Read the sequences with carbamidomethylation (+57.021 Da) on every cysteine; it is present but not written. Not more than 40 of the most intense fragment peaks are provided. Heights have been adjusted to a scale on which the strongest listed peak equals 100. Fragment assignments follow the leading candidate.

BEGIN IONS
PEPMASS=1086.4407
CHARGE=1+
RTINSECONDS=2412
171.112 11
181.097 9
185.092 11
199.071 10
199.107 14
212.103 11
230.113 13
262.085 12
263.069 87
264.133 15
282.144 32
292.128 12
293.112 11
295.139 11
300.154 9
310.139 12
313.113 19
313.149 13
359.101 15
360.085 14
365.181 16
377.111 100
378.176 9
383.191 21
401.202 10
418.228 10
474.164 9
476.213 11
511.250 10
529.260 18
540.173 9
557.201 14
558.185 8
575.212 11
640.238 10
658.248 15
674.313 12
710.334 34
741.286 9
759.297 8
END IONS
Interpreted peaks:
- b(3), 377.111
- b(2), 263.069
- y(6), 710.334
- int PTT-H2O, 282.144
- b(3)-CH4SO, 313.113
- int PTTTQ, 529.260
- b(6)-H2O, 658.248
- int PT, 199.107
- b(5)-H2O, 557.201
- int TQ, 230.113
- int NPT, 313.149
- y(2), 310.139
- y(2)-H2O, 292.128
- b(5), 575.212
- int PT-CO, 171.112
- int NP, 212.103
- int NPT-H2O, 295.139
- int PTTT, 401.202
- b(2)-CH4SO, 199.071
- int PTT, 300.154
- int PT-H2O, 181.097
- b(4), 474.164
- b(5)-NH3, 558.185
- b(7)-H2O, 759.297
Peptide call: M[Oxidation]DNPTTTQY
Estimated probability: 99%
Alternative assignments: none close
Modifications: oxidation on M1; Formula: C44H67N11O19S; Theoretical neutral mass: 1085.4335 Da; Bonds covered: 5 of 8; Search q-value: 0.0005; Protein match: Dynein light chain roadblock-type 1 (DYNLRB1, Q9NP97)

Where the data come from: Recorded for this sample: organism: Homo sapiens infected with Mycobacterium bovis BCG; strain: THP-1; material: macrophage-like cells (PMA-differentiated); treatment: infection with BCG-GFP; extract: HLA class I-bound peptides (W6/32 immunoprecipitation); fraction: pooled even HPLC fractions. These are peptides measured without any protease digest. The instrument used was Orbitrap Fusion Lumos.